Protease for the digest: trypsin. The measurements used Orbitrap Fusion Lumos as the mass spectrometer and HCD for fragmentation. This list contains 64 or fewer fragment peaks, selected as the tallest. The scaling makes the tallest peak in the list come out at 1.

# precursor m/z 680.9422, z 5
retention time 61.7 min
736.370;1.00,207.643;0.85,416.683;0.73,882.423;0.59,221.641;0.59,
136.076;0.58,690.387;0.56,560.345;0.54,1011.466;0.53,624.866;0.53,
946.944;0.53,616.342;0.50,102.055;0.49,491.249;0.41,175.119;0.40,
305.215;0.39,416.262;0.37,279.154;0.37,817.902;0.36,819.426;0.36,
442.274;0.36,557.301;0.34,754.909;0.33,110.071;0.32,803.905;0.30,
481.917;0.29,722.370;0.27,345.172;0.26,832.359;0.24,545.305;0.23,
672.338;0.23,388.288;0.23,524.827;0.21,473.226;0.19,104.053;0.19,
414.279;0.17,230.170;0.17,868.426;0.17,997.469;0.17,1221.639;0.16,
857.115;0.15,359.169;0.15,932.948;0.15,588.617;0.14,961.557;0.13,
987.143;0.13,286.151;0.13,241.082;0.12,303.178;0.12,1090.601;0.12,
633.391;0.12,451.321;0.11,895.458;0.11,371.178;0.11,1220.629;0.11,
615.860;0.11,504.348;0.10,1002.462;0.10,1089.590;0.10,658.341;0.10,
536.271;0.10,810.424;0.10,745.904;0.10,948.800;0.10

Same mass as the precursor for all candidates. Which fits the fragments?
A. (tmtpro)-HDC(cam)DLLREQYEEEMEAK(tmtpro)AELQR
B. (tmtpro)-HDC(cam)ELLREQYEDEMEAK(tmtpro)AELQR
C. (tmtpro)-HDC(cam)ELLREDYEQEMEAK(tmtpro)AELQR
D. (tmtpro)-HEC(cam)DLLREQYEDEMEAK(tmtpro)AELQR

Answer: A
Counting the matched b and y ions gives 31 for A, 21 for B, 21 for C and 16 for D.

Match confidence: 0.99
Ion assignments: 102.06 = immonium E | 104.05 = immonium M | 110.07 = immonium H | 136.08 = immonium Y | 175.12 = y1 | 221.64 = b1++ | 279.15 = b2++ | 286.15 = y2-NH3 | 303.18 = y2 | 305.22 = whole tag | 359.17 = b3++ | 414.28 = a1 | 416.26 = y3 | 416.68 = b4++ | 442.27 = b1 | 473.23 = b5++ | 491.25 = b9+++ | 504.35 = internal-AK(tmtpro) | 524.83 = y6++ | 545.31 = y4 | 557.30 = b2 | 560.35 = y7++ | 588.62 = b11+++ | 615.86 = y8-H2O++ | 616.34 = y5 | 624.87 = y8++ | 633.39 = internal-EAK(tmtpro) | 672.34 = b8++ | 690.39 = y9++ | 736.37 = b9++ | 745.90 = y10-H2O++ | 754.91 = y10++ | 810.42 = y11-H2O++ | 817.90 = b10++ | 819.43 = y11++ | 832.36 = b4 | 857.12 = y18+++ | 882.42 = b11++ | 895.46 = y19+++ | 946.94 = b12++ | 948.80 = y20+++ | 987.14 = y21+++ | 1002.46 = b13-H2O++ | 1011.47 = b13++